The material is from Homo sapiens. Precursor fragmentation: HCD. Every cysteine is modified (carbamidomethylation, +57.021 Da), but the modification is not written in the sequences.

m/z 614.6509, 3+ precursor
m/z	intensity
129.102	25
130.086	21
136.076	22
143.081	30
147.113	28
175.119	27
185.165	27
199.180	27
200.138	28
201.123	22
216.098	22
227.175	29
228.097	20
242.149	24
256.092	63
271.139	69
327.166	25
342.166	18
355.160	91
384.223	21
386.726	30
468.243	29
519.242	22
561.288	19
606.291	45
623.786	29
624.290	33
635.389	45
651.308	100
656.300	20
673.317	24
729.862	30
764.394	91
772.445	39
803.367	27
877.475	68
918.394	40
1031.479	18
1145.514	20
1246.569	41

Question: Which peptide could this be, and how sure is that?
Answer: AAQILVTNLDFHDEQK (near certain)

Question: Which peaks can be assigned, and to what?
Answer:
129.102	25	y1-H2O
130.086	21	y1-NH3
136.076	22	unassigned
143.081	30	b2
147.113	28	y1
175.119	27	unassigned
185.165	27	unassigned
199.180	27	unassigned
200.138	28	unassigned
201.123	22	unassigned
216.098	22	unassigned
227.175	29	unassigned
228.097	20	unassigned
242.149	24	unassigned
256.092	63	unassigned
271.139	69	b3
327.166	25	unassigned
342.166	18	unassigned
355.160	91	unassigned
384.223	21	b4
386.726	30	unassigned
468.243	29	unassigned
519.242	22	y4
561.288	19	unassigned
606.291	45	unassigned
623.786	29	y10++
624.290	33	y10++ isotope
635.389	45	unassigned
651.308	100	unassigned
656.300	20	y5
673.317	24	y11++
729.862	30	y12++
764.394	91	unassigned
772.445	39	unassigned
803.367	27	y6
877.475	68	unassigned
918.394	40	y7
1031.479	18	y8
1145.514	20	y9
1246.569	41	y10

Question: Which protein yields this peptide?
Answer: Delta-1-pyrroline-5-carboxylate synthase (ALDH18A1, P54886), residues 184 to 199.

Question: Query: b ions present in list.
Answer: b2, b3 and b4.